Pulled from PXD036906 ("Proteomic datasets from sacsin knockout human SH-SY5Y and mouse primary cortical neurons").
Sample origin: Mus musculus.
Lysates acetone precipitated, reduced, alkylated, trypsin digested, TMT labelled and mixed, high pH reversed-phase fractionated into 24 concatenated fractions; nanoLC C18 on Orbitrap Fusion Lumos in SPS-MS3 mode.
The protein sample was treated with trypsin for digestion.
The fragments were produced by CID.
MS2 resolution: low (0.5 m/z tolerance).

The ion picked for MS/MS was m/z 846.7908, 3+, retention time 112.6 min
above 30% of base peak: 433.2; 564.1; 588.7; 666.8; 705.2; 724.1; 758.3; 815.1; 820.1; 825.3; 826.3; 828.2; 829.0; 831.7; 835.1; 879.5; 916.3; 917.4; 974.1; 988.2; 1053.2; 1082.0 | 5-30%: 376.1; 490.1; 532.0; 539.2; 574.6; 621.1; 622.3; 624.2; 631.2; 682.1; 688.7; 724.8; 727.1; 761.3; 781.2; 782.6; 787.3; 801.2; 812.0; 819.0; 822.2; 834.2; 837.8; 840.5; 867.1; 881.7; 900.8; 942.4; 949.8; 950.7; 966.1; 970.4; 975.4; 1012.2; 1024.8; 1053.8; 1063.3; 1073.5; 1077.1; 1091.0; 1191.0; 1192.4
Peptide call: (tmt)-FLSQPFQVAEVFTGH(cam)MGK(tmt)
ID confidence: 80%
Other possibilities: (tmt)-FLSQPFQVAEVFTGHM(cam)GK(tmt), probability 10%
Organism: Mus musculus
Measured neutral mass: 2537.351 Da
Labelled peaks, taking the likeliest candidate: 376.1 (y1), 433.2 (y2), 564.1 (y3), 758.3 (y4), 815.1 (y5), 916.3 (y6), 1063.3 (y7), 682.1 (y10²⁺), 917.4 (y14²⁺), 1024.8 (y16²⁺), 490.1 (b2), 705.2 (b4), 624.2 (b9²⁺), 688.7 (b10²⁺), 812.0 (b12²⁺), 988.2 (b15²⁺), 1053.2 (b16²⁺), 1082.0 (b17²⁺)